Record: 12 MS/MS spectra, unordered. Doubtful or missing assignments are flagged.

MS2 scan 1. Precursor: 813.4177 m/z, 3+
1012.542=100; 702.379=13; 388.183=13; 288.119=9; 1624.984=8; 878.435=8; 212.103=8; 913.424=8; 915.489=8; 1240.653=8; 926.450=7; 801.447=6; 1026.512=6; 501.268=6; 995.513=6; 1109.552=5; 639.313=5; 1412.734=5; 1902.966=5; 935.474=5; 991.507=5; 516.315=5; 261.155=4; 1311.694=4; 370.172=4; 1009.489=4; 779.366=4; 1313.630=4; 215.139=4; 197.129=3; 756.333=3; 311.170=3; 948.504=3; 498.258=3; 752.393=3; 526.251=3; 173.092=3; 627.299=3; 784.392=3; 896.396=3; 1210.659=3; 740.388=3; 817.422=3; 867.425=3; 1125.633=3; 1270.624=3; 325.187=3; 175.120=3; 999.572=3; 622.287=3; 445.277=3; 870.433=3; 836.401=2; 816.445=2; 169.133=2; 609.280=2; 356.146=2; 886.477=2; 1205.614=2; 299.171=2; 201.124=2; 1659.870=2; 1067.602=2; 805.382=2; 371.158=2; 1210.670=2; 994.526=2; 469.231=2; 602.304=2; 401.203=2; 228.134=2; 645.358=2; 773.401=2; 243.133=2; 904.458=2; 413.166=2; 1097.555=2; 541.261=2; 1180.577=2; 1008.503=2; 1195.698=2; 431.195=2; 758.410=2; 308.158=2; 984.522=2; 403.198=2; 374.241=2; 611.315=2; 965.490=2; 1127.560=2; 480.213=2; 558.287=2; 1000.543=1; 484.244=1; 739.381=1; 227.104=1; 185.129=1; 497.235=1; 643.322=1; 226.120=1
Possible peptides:
- DTK(carb)LGPEEITADIPNVGEAALNK	0.75
- (carb)-DTKLGPEEITADIPNVGEAALNK	0.15
Positional isomers that this scan does not fully resolve.
Peak labels for the first candidate:
173.092,internal TA
185.129,internal AL
197.129,internal IT-18
212.103,internal PN
215.139,internal IT
227.104,internal PE
228.134,internal LN
243.133,internal EI
261.155,y2
288.119,internal TAD
299.171,internal ALN
311.170,internal PNV
325.187,internal IPN
356.146,internal PEE
370.172,b3-18
371.158,b3-17
374.241,y3
388.183,b3
401.203,internal ITAD
413.166,internal GPEE
445.277,y4
469.231,internal PEEI
484.244,b4-17
497.235,internal PNVGE
498.258,y10-17^2+
501.268,b4
516.315,y5
541.261,b5-17
558.287,b5
645.358,y6
702.379,y7
784.392,b7
801.447,y8
896.396,b8-17
913.424,b8
915.489,y9
994.526,y10-18
995.513,y10-17
1008.503,b9-18
1009.489,b9-17
1012.542,y10
1026.512,b9
1109.552,b10-18
1125.633,y11
1127.560,b10
1180.577,b11-18
1240.653,y12
1311.694,y13
1313.630,b12
1412.734,y14

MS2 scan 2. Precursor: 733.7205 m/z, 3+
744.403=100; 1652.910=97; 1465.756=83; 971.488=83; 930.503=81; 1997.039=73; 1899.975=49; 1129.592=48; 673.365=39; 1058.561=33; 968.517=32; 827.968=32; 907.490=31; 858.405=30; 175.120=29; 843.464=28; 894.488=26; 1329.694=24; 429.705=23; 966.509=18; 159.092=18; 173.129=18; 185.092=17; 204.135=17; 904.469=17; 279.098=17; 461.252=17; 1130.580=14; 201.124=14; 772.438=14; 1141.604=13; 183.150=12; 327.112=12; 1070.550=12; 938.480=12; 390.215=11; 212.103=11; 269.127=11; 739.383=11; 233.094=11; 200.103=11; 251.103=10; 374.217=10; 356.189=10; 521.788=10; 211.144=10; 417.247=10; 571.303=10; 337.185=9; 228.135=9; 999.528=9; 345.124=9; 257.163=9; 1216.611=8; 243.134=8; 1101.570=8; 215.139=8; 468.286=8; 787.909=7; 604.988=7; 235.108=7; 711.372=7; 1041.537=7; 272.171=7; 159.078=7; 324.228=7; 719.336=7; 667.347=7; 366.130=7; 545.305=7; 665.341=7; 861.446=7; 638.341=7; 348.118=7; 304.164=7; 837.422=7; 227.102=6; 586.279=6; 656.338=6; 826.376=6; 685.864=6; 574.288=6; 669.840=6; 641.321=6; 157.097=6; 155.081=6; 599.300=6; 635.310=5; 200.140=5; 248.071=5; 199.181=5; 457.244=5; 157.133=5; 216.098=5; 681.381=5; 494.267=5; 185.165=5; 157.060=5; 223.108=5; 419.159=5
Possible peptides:
- KPELD(cam)AM(ox)LVAQSVAQQLER	0.60
- KPE(cam)LDAM(ox)LVAQSVAQQLER	0.10
Positional isomers that this scan does not fully resolve.
Peak labels for the first candidate:
175.120,y1
304.164,y2
337.185,y5^2+
356.189,b6^2+
417.247,y3
429.705,b7^2+
457.244,y8-17^2+
468.286,b4
545.305,y4
571.303,b10^2+
656.338,y5-17
669.840,b12-18^2+
673.365,y5
711.372,b6
744.403,y6
843.464,y7
858.405,b7
907.490,b8-64
930.503,y8
971.488,b8
1041.537,y9-17
1058.561,y9
1070.550,b9
1129.592,y10
1141.604,b10

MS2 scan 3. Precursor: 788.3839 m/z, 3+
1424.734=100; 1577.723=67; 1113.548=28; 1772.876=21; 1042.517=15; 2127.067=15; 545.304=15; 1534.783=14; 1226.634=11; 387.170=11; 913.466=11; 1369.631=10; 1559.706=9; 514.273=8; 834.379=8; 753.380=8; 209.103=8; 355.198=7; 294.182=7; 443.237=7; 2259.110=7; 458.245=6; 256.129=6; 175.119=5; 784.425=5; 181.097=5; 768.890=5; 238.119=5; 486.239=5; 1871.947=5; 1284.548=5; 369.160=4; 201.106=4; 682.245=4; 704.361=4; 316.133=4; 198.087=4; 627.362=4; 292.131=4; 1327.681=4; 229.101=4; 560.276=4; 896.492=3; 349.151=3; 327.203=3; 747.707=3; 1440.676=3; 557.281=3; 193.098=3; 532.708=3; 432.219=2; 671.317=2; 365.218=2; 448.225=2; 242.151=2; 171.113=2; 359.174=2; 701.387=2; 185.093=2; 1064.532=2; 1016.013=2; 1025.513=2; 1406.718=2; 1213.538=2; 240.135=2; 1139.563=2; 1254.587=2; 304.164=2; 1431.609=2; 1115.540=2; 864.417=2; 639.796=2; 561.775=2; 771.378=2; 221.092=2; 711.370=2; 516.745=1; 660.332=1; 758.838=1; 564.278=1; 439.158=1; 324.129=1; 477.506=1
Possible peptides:
- YGNRVDLVEFHPAYHELM(ox)R isolated at M+1	0.35
Peak labels:
175.119,y1
193.098,a2
221.092,b2
516.745,y8^2+
564.278,y4
864.417,y6
1772.876,y14
1871.947,y15

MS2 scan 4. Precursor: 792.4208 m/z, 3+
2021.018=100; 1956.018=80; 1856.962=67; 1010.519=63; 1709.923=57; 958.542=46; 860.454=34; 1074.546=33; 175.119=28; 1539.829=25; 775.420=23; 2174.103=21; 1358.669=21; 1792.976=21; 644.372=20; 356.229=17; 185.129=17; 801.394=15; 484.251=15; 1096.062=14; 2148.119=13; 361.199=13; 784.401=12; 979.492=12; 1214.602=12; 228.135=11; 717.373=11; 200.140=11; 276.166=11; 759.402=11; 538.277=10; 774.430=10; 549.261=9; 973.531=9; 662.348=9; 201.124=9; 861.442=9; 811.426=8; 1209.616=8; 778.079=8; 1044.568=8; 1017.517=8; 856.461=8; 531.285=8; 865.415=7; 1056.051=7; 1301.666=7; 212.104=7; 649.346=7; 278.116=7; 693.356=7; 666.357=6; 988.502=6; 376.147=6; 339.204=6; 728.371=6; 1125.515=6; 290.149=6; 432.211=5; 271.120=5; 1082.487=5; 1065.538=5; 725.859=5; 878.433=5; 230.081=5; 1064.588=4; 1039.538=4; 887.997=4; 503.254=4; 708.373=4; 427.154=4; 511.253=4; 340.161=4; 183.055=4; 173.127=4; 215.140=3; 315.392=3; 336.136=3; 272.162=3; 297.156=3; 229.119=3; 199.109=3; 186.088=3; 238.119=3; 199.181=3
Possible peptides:
- ALK(carb)YM(ox)GLRPNQAITDIQLDR	0.90
Modifications: carbamylation on K3 and oxidation on M5; Elemental formula: C102H171N31O32S; Error: -0.9 ppm; Bond coverage: 13 of 19; Order taken from the database: A1-L2, G6-L7, R8-Q11, Q17-L18
Peak labels:
175.119,y1
185.129,b2
201.124,internal DI-28
212.104,internal PN
215.140,internal IT
229.119,internal DI
290.149,y2
339.204,b3-17
340.161,internal PNQ
356.229,b3
531.285,y4
644.372,y5
666.357,b11^2+
693.356,b12-17^2+
759.402,y6
860.454,y7
973.531,y8
1010.519,y17^2+
1044.568,y9
1096.062,y18^2+
1539.829,y13
1709.923,y15
1792.976,y16-64
1856.962,y16
1956.018,b17-17
2174.103,y18-17

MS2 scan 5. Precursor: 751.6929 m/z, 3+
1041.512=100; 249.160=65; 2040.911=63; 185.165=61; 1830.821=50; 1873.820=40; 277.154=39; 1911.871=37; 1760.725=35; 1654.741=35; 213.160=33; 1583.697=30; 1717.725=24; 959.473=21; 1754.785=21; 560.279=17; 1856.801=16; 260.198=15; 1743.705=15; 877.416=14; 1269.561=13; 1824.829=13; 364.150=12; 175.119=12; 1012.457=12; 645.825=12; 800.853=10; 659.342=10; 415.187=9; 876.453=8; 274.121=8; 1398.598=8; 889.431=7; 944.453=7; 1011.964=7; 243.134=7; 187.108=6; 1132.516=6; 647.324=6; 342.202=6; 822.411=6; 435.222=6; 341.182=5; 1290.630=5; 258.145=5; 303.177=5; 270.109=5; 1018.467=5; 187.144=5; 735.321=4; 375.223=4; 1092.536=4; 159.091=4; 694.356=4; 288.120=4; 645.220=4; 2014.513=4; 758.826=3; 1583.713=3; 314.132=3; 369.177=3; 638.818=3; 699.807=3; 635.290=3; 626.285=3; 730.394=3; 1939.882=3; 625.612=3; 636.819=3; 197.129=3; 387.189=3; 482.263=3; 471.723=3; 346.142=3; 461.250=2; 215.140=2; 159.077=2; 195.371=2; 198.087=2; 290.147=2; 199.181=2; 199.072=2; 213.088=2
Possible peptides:
- VLESAVANAEHNEGAD(cam)VDDLK	0.35
- VLESAVANAEHNEGADVD(cam)DLK	0.35
Positional isomers that this scan does not fully resolve.
Peak labels for the first candidate:
185.165,a2
213.160,b2
258.145,internal SAV
260.198,y2
270.109,internal ESA-18
288.120,internal ESA
342.202,b3
375.223,y3
387.189,internal ESAV
482.263,b5-18
626.285,y11-18^2+
635.290,y11^2+
699.807,y12^2+
735.321,y13^2+
877.416,y16^2+
889.431,y8
1011.964,y19-18^2+
1012.457,y19-17^2+
1018.467,y9
1132.516,y10
1269.561,y11
1398.598,y12
1583.697,y14
1654.741,y15
1824.829,y17
1911.871,y18
2040.911,y19

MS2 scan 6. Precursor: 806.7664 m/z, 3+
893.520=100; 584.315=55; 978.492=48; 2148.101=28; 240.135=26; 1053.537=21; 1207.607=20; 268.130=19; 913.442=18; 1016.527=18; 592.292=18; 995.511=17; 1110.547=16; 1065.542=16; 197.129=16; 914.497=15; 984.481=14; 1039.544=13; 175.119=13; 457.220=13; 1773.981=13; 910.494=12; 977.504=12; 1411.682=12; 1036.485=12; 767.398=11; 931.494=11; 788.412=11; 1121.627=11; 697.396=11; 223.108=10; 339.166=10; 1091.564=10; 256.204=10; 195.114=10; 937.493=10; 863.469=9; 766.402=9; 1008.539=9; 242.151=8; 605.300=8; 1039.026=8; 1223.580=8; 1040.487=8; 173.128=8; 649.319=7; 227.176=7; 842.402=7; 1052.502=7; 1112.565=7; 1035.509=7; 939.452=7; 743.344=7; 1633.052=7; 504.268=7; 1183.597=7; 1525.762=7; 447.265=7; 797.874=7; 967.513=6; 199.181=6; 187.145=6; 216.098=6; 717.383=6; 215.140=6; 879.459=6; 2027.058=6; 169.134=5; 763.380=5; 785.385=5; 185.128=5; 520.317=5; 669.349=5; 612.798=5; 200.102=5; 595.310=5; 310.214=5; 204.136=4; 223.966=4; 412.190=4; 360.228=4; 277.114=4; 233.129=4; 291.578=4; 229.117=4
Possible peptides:
- AGREEDIAAAQALDLPVLPPSGAR isolated at M+1	0.90
Modifications: none; Elemental formula: C104H173N31O35; Bond coverage: 10 of 23; Order taken from the database: A1-A8, Q11-A12, P16-V17, P19-A23
Peak labels:
175.119,y1
216.098,internal SGA
310.214,internal LPV
339.166,internal PPSG
447.265,y9^2+
457.220,b9^2+
584.315,y6
592.292,b12^2+
697.396,y7
842.402,b8
893.520,y9
913.442,b9
984.481,b10
1121.627,y11
1411.682,b14

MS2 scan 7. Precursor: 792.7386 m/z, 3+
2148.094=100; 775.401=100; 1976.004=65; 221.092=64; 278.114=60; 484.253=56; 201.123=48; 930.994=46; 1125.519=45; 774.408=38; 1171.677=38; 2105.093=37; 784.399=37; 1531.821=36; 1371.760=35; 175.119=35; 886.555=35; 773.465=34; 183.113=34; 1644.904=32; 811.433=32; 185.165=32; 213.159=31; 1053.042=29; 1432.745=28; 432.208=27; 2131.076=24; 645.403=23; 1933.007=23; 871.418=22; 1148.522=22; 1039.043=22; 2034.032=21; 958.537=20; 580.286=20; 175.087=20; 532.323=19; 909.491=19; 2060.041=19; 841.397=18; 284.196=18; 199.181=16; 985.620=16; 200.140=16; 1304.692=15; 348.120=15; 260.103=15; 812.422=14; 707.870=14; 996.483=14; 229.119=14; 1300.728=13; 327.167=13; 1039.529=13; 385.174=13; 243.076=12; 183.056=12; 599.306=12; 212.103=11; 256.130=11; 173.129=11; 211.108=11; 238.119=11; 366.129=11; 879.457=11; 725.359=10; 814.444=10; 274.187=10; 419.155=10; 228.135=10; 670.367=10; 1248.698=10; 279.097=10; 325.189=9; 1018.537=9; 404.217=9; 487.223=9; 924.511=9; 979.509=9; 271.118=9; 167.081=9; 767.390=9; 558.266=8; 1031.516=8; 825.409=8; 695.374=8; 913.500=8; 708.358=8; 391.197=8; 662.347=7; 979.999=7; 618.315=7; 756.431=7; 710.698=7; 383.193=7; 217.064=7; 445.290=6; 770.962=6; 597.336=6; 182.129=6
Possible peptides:
- RTNIGQNPDEPNLLDVIPPDR isolated at M+3	0.55
- RTNIGQNPDEPN(deam)LLDVIPPDR isolated at M+2	0.35
A deamidated peptide is hard to tell from a heavier isotope of the unmodified one.
Peak labels for the first candidate:
175.119,y1
484.253,y4
597.336,y5
670.367,b6
725.359,b13^2+
784.399,b7
811.433,y7
924.511,y8
996.483,b9
1125.519,b10
1248.698,y11

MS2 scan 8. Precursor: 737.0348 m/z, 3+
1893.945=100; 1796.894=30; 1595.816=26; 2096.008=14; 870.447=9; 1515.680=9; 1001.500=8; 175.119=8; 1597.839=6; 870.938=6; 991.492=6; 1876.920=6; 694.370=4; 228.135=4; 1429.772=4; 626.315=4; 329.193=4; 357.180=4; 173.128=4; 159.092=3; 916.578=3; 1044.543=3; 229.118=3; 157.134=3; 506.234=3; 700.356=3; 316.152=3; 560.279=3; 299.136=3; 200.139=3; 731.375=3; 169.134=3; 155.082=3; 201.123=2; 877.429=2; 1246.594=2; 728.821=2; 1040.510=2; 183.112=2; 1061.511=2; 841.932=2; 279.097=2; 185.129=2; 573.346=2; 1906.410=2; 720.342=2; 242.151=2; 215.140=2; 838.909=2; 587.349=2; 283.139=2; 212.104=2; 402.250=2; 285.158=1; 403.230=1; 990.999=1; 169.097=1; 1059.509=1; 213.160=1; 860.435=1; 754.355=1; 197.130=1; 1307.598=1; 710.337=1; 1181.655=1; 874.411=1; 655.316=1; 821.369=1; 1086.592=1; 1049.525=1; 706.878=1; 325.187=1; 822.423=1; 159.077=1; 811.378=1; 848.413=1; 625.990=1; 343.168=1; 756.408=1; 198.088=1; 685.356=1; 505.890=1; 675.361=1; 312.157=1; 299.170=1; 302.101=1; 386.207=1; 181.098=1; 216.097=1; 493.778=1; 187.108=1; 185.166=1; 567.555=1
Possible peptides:
- IN(deam)SPGGSPVQSGYIYDEIRR	0.95
Modifications: deamidation on N2; Elemental formula: C96H149N27O33; Error: +0.7 ppm; Bond coverage: 10 of 19; Order taken from the database: P8-V9, Q10-D16, E17-R19
Peak labels:
155.082,internal PG
169.134,internal PV-28
175.119,y1
197.130,internal PV
198.088,internal QS-18
200.139,internal VQ-28
201.123,a2
212.104,internal PGG
216.097,internal QS
228.135,internal VQ
229.118,b2
279.097,internal YD
299.136,internal SPGG
316.152,b3
325.187,internal PVQ
573.346,y4
700.356,y11^2+
841.932,y14^2+
870.447,y15^2+
990.999,y18^2+
1595.816,y13
1796.894,y16
1876.920,y17-17
1893.945,y17
2096.008,y19

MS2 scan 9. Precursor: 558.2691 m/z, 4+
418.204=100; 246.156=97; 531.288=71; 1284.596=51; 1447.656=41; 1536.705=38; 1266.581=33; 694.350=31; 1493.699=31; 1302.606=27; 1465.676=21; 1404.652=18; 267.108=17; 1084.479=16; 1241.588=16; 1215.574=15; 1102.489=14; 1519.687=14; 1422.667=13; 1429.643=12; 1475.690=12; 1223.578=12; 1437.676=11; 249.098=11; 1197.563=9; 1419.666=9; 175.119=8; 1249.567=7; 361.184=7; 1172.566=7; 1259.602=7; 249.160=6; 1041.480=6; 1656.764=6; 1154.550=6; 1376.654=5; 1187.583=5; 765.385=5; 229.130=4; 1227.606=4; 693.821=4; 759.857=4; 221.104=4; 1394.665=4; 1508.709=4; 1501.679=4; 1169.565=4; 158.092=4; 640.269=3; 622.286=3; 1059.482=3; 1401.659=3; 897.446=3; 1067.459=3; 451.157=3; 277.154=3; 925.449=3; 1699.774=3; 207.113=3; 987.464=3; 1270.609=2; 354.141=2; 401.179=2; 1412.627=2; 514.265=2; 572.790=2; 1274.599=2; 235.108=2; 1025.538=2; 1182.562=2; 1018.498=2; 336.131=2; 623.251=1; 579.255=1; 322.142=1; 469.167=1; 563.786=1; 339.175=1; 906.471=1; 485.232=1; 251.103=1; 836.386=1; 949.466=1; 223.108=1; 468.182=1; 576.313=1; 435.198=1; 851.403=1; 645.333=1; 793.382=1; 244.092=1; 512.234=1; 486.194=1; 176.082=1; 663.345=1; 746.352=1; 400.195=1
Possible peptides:
- EHSDK(carb)PLHDISYAYLGDAR	0.90
Modifications: carbamylation on K5; Elemental formula: C97H144N28O33; Error: +1.0 ppm; Bond coverage: 15 of 18; Order taken from the database: E1-H2, P6-H8
Peak labels:
158.092,y1-17
175.119,y1
207.113,internal YA-28
223.108,internal SY-28
229.130,y2-17
235.108,internal YA
244.092,internal GDA
246.156,y2
249.098,b2-18
249.160,internal YL-28
251.103,internal SY
267.108,b2
277.154,internal YL
322.142,internal SYA
336.131,b3-18
354.141,b3
361.184,y3
400.195,y4-18
401.179,y4-17
418.204,y4
451.157,b4-18
469.167,b4
485.232,b8-18^2+
514.265,y5-17
531.288,y5
576.313,internal PLHDI
640.269,b5
663.345,internal PLHDIS
694.350,y6
759.857,b13-18^2+
765.385,y7
987.464,b8
1084.479,b9-18
1102.489,b9
1187.583,a10
1197.563,b10-18
1215.574,b10
1284.596,b11-18
1302.606,b11
1437.676,a12
1447.656,b12-18
1465.676,b12
1508.709,a13
1519.687,b13-17
1536.705,b13
1699.774,b14

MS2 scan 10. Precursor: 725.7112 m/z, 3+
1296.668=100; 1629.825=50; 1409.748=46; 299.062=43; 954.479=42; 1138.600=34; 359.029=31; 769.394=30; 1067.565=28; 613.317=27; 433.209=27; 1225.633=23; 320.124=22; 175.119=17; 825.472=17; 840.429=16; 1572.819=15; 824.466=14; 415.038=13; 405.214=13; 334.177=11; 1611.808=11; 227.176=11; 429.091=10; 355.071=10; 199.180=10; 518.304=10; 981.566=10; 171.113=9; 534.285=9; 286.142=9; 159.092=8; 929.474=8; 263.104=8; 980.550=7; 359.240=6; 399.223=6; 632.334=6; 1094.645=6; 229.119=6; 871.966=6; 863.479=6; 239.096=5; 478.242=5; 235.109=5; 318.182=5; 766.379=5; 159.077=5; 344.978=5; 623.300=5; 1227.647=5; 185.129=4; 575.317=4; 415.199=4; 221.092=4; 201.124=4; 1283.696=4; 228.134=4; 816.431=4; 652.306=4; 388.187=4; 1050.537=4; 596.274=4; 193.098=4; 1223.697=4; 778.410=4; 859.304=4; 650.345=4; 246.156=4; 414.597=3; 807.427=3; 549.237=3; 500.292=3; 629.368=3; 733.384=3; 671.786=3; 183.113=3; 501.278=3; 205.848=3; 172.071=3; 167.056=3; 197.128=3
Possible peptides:
- LGFDLGYIASALNAH(cam)TDIAR	0.55
- LGFDLGYIASALNAHTD(cam)IAR	0.15
Positional isomers that this scan does not fully resolve.
Peak labels for the first candidate:
159.077,internal AS
171.113,b2
175.119,y1
185.129,internal IA
193.098,internal GY-28
201.124,internal DL-28
221.092,internal GY
228.134,internal LN
229.119,internal DL
235.109,internal FD-28
246.156,y2
263.104,internal FD
286.142,internal DLG
318.182,b3
320.124,internal GFD
334.177,internal LGY
359.240,y3
405.214,a4
415.199,b4-18
433.209,b4
534.285,y9^2+
575.317,y5
613.317,y11^2+
766.379,b7
769.394,y6
840.429,y7
871.966,y16^2+
929.474,y17^2+
954.479,y8
1050.537,y9-17
1067.565,y9
1138.600,y10
1225.633,y11
1296.668,y12
1409.748,y13
1572.819,y14
1629.825,y15

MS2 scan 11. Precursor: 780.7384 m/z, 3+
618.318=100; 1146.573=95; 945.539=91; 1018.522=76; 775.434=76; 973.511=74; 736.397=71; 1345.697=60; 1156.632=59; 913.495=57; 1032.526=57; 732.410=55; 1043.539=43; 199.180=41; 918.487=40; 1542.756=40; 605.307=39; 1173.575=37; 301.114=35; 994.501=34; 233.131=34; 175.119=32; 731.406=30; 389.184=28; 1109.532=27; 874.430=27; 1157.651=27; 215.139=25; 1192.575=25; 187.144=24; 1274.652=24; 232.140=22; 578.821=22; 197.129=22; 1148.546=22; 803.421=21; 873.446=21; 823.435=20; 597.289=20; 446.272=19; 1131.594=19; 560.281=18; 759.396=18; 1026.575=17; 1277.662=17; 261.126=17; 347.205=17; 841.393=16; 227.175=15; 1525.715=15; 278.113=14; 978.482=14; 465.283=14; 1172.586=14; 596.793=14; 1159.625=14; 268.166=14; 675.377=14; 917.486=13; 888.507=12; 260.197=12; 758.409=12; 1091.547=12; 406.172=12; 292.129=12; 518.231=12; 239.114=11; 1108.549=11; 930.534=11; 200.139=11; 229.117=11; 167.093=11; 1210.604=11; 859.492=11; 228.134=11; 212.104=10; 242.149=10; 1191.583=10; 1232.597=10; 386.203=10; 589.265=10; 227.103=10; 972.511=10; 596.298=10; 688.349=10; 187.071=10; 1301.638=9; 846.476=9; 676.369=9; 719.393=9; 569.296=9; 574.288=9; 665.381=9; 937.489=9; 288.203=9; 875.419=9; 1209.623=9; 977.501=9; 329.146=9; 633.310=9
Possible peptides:
- IITHPNFNGNTLD(cam)NDIMLIK	0.70
Peak labels:
187.144,y3^2+
199.180,a2
227.175,b2
260.197,y2
465.283,b4
596.298,b11-18^2+
596.793,b11-17^2+
605.307,b11^2+
676.369,b6
759.396,y13^2+
823.435,b7
846.476,y7
937.489,b8
977.501,b9-17
994.501,b9
1018.522,y8
1091.547,b10-17
1108.549,b10
1131.594,y9
1191.583,b11-18
1192.575,b11-17
1209.623,b11

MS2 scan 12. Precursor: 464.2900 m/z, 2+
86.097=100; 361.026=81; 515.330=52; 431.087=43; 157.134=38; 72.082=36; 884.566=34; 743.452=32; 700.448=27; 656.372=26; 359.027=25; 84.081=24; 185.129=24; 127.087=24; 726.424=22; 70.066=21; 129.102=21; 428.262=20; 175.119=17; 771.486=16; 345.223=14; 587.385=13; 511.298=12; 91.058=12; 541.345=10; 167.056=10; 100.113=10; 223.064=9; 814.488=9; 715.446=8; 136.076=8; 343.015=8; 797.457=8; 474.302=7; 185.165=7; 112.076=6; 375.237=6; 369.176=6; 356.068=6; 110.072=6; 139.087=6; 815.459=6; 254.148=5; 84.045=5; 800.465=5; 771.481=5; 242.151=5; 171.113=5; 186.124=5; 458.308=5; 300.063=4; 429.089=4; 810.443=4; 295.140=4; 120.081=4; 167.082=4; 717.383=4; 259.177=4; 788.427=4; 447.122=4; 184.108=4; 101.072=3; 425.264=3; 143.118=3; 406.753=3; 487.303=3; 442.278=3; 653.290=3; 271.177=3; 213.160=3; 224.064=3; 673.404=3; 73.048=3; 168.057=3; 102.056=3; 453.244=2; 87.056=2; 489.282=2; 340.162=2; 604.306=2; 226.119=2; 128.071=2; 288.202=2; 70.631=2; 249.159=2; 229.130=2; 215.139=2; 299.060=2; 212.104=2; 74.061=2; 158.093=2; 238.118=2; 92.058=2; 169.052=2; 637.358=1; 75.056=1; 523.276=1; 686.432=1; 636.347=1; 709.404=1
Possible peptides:
- LAGK(carb)GIGIR	0.90
Modifications: carbamylation on K4; Elemental formula: C40H74N14O11; Error: -0.8 ppm; Bond coverage: 8 of 8; Order taken from the database: none
Peak labels:
86.097,L/I immonium
157.134,a2
158.093,y1-17
175.119,y1
185.129,b2
242.151,b3
271.177,y2-17
288.202,y2
345.223,y3
453.244,b5-17
458.308,y4
515.330,y5
686.432,y6
726.424,y7-17
743.452,y7
797.457,y8-17
814.488,y8

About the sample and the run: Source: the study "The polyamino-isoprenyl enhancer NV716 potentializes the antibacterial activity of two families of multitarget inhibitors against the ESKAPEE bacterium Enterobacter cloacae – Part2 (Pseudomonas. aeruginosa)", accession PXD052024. This one is from Pseudomonas aeruginosa BWHPSA046. Protein cleavage by trypsin. MS/MS acquired on Q Exactive Plus. Fragment m/z values are singly charged equivalents where a charge could be assigned, and as recorded otherwise.